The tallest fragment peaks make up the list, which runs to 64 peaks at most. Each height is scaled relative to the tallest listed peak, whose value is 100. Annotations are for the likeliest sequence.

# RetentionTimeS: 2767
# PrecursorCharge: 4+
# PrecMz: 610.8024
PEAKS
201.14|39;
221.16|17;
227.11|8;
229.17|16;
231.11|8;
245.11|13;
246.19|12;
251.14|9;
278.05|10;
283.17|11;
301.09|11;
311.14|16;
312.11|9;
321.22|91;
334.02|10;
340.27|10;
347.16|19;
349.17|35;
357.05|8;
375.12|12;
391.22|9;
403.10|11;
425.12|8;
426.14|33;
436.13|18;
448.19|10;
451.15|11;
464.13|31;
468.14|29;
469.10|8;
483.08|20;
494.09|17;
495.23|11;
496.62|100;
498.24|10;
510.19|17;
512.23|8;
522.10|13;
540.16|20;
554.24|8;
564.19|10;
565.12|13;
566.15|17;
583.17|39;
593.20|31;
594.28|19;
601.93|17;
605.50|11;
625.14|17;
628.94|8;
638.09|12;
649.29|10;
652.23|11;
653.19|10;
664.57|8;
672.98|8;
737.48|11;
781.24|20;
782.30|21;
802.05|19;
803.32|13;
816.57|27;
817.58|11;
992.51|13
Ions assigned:
- 347.16: y3
- 510.19: y4
- 625.14: y5
- 638.09: y11^2
- 816.57: y14^2
- 357.05: b3
- 649.29: b5
Candidate sequences:
  LKDEYC[Carbamidomethyl]PFIHVLNDADYTVK (prob. 0.99)
Modified residues: carbamidomethylation on C6; Calculated mass: 2439.1780 Da; Precursor mass error: +1.0 ppm; Explained intensity: 10%; Backbone bonds with an ion: 7 of 19; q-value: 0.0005; Protein match: Uncharacterized protein YfjC (yfjC, O31556); Residues: 66-85; Neutral mass: 2439.180 Da

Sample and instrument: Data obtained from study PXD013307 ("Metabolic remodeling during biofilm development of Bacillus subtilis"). The analysed material came from Bacillus subtilis subsp. subtilis NCIB 3610 = ATCC 6051 = DSM 10. Sample details: strain: NCIB 3610; material: pellicle biofilm cells; time: 28 h. Enzyme used for proteolysis: trypsin. Fragmentation mode: HCD. MS2 resolution: low (0.5 m/z tolerance).